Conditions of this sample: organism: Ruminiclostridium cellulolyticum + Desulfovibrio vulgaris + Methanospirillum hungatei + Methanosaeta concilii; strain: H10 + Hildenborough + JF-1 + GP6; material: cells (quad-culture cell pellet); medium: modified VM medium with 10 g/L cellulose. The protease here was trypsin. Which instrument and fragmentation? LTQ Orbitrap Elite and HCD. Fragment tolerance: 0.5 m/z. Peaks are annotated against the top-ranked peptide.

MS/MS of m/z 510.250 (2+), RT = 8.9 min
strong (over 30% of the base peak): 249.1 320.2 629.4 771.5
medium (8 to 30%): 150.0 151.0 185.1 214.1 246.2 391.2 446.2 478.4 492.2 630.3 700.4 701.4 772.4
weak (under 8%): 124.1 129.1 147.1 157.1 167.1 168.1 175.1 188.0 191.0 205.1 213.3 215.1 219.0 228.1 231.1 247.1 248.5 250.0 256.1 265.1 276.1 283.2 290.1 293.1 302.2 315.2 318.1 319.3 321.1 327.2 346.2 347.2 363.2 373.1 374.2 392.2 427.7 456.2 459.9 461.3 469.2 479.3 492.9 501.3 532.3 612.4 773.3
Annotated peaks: {"157.1": "y1-H2O", "175.1": "y1", "231.1": "b2-H2O", "249.1": "b2", "276.1": "y2", "302.2": "b3-H2O", "315.2": "y6++", "320.2": "b3", "347.2": "y3", "363.2": "a4", "373.1": "b4-H2O", "391.2": "b4", "392.2": "b4 isotope", "461.3": "y4", "501.3": "parent-H2O++", "612.4": "y6-NH3", "629.4": "y6", "630.3": "y6 isotope", "700.4": "y7", "701.4": "y7 isotope", "771.5": "y8", "772.4": "y8 isotope"}
Best hit: TM(+15.99)AAPANATR (prob. 0.99)
PTMs: oxidation on M2; Molecular formula: C40H70N14O15S; Theoretical neutral mass: 1018.4866 Da; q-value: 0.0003; Protein: LUD domain-containing protein (Ccel_2993, B8I8V5); Taxon: Ruminiclostridium cellulolyticum; Precursor neutral mass: 1018.485 Da; Residues the ladder does not order: T1-M2, P5-A6